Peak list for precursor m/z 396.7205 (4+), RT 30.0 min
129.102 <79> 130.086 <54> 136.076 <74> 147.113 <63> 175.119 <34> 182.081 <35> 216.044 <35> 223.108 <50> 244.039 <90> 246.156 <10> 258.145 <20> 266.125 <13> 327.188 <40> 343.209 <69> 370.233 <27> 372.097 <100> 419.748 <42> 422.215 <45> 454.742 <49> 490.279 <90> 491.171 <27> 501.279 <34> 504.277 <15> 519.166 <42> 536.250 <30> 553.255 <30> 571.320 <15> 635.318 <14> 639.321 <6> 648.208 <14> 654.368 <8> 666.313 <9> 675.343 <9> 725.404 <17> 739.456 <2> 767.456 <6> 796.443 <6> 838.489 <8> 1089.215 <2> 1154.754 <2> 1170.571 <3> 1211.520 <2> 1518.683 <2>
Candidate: RKPASGGLAASSSAPAR, 0.99
Modified residues: none
Chemical formula: C65H114N24O22
Theoretical neutral mass: 1582.8540 Da
Precursor mass error: -0.7 ppm
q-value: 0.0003
Protein's organism: Homo sapiens
Observed mass: 1582.853 Da
Order taken from the database: R1-G7, S13-A14
Matched peaks: y1 = 175.119, y2 = 246.156, y3 = 343.209, b9²⁺ = 419.748, y5 = 501.279, b7 = 654.368, y7 = 675.343, a8 = 739.456, b8 = 767.456, b9 = 838.489

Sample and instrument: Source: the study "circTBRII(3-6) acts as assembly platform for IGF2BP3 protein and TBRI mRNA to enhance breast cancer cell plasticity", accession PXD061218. Sample origin: Homo sapiens. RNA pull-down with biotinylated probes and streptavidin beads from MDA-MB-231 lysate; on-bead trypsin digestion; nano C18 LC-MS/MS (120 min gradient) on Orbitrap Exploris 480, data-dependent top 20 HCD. The peptides come from proteins digested with trypsin. Instrument: Orbitrap Exploris 480, HCD.